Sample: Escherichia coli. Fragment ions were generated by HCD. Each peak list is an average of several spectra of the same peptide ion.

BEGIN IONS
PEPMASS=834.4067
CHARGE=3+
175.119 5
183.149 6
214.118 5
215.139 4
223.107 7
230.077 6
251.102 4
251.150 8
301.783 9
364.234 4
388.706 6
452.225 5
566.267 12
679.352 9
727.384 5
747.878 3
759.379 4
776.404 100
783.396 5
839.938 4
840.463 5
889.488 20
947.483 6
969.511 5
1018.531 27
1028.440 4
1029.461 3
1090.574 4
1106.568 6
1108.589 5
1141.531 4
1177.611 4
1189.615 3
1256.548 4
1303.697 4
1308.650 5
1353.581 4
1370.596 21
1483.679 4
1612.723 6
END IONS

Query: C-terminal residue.
Residue: arginine (R).

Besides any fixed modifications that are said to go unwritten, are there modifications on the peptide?
No modifications to list.

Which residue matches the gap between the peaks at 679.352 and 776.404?
Peak-to-peak difference 97.052; matches proline (P), residue mass 97.053.

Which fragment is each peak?
* 175.119 = y1
* 214.118 = b2
* 230.077 = int DGG
* 388.706 = y7 2+
* 452.225 = y4
* 566.267 = y5
* 679.352 = y6
* 759.379 = y7-NH3
* 776.404 = y7
* 889.488 = y8
* 1018.531 = y9
* 1028.440 = b9
* 1029.461 = b9 M+1
* 1141.531 = b10
* 1256.548 = b11
* 1353.581 = b13-NH3
* 1370.596 = b13
* 1483.679 = b14
* 1612.723 = b15

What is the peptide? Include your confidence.
1. VNNEGTHFELDGGIELPLNGGYR, 99%

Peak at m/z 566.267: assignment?
Peak at m/z 566.267, assigned y5: the last 5 residues (NGGYR), charge 1+.

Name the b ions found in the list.
b2, b9, b10, b11, b13, b14 and b15.